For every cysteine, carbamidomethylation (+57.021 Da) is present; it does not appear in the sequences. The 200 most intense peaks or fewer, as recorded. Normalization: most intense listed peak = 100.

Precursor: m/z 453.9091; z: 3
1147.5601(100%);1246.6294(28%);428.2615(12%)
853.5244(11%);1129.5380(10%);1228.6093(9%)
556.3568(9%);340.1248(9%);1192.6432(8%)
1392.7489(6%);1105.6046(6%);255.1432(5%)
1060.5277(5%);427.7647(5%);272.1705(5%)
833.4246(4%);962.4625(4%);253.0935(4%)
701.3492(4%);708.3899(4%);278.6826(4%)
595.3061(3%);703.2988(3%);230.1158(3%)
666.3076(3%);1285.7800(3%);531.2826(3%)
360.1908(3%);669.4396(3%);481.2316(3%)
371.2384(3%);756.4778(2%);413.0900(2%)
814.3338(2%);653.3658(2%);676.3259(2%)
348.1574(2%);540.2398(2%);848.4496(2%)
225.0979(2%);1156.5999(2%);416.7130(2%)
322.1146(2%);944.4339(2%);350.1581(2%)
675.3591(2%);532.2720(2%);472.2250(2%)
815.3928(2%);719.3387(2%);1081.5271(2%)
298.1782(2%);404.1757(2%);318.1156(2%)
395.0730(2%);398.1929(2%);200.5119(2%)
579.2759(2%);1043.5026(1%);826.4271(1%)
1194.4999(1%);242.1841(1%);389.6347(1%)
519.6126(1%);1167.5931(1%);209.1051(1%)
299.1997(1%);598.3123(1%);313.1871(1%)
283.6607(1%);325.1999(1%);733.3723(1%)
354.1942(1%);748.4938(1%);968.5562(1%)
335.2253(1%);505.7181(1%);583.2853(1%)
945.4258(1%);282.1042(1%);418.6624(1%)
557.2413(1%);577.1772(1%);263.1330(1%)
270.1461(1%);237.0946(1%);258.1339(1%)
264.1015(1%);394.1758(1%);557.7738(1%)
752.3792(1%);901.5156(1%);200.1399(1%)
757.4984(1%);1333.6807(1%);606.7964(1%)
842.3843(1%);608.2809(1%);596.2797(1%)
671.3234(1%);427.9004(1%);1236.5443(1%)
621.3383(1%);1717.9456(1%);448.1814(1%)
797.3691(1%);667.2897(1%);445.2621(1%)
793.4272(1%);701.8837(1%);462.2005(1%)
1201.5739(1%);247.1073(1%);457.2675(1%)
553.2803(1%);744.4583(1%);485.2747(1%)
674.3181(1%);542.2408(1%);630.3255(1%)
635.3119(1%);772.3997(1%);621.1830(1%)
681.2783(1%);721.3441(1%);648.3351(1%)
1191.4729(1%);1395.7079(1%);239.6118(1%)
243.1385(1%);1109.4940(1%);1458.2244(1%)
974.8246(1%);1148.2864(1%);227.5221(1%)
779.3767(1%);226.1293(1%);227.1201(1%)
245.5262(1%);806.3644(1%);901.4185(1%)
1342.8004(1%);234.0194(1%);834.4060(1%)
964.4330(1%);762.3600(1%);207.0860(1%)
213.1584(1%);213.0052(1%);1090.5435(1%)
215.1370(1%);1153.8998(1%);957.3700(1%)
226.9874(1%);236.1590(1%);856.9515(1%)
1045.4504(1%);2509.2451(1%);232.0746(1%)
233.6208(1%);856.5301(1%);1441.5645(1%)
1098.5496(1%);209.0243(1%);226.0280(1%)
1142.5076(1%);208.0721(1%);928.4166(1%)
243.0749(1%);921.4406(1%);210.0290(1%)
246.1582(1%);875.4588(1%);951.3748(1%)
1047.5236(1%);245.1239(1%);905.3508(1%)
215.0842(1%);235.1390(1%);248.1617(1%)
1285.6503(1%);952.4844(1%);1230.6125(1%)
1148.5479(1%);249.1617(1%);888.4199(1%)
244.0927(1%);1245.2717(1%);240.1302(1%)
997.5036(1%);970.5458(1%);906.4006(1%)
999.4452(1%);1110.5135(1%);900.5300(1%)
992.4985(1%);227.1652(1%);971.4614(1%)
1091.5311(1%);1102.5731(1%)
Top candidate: LVSVENSWNRR
Confidence: very strong
Molecular formula: C58H94N20O18; Precursor mass error: -0.0 ppm; Cleavages seen: 6 of 10; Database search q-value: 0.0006; Species: Saccharomyces cerevisiae; Neutral mass: 1358.705 Da; Order taken from the database: N6-W8, N9-R11
Ions assigned: b2 = 213.1584, internal EN = 244.0927, y6^2 = 416.7130, y3 = 445.2621, y7-H2O^2 = 472.2250, y7^2 = 481.2316, y5-NH3 = 701.3492, y6-NH3 = 815.3928, y7-NH3 = 944.4339, y8-NH3 = 1043.5026, y8 = 1060.5277, y9 = 1147.5601, b10-H2O = 1167.5931, y10-H2O = 1228.6093, y10 = 1246.6294

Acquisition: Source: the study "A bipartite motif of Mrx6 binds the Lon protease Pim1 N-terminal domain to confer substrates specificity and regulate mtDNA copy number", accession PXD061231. Sample origin: Saccharomyces cerevisiae. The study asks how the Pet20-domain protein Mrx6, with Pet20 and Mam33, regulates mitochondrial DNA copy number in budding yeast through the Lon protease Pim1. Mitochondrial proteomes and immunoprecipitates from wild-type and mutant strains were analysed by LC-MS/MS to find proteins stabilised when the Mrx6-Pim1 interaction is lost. Conditions of this sample: material: mitochondria. The digestion used trypsin. The instrument was impact II. Peaks come from MaxQuant's processed lists, in which most multiply charged fragments are given as 1+.